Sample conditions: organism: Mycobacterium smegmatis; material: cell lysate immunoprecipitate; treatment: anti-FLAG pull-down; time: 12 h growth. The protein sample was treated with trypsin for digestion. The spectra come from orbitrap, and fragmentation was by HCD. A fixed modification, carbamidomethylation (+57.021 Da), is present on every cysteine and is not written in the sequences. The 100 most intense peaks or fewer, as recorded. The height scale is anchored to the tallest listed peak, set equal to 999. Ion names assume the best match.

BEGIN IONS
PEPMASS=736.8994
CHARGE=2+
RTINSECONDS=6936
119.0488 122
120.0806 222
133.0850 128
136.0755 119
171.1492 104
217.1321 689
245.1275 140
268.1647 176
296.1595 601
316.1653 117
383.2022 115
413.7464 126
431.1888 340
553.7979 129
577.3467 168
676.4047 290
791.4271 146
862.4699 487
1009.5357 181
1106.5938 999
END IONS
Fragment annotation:
120.0806 → F immonium
217.1321 → int PF-CO
245.1275 → int PF
268.1647 → a3+
296.1595 → b3+
316.1653 → int APF
431.1888 → int PFAD
553.7979 → y10++
577.3467 → y5+
676.4047 → y6+
791.4271 → y7+
862.4699 → y8+
1009.5357 → b10+
1106.5938 → y10+
Matches:
1. [Gln->pyro-Glu]-QLAAPFADVIAFAR (very high, 99%)
Mods: cyclisation to pyroglutamate on the N-terminus | Chemical formula: C70H105N17O18 | Theoretical neutral mass: 1471.7823 Da | Matched intensity: 87% | Bonds covered: 7 of 13 | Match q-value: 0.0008 | Observed mass: 1471.784 Da | Order not shown by the fragments: Q1-A3, P5-F6, A11-R14